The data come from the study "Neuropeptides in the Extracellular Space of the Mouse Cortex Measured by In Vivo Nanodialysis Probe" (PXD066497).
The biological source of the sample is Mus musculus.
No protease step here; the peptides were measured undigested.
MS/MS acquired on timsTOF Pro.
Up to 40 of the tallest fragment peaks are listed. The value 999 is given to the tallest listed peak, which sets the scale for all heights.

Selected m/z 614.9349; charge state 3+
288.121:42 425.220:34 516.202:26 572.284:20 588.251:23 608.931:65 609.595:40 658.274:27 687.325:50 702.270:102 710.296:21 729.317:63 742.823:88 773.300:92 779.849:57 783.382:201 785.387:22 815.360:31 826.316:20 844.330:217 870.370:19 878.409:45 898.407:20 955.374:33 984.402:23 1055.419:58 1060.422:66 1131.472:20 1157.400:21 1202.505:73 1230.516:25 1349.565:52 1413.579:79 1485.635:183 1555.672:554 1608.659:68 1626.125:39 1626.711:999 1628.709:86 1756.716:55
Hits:
1) SEAAADREDDPNFFKM: 0.90
Calculated mass: 1841.7890 Da | Precursor error: -3.3 ppm | Explained intensity: 56% | Taxon: Mus musculus
Interpreted peaks:
  425.220 y3
  572.284 y4
  783.382 y6
  898.407 y7
  742.823 y12++
  1555.672 y13
  1626.711 y14
  288.121 b3
  1060.422 b10
  608.931 parent-H2O+++
  516.202 internal-DRED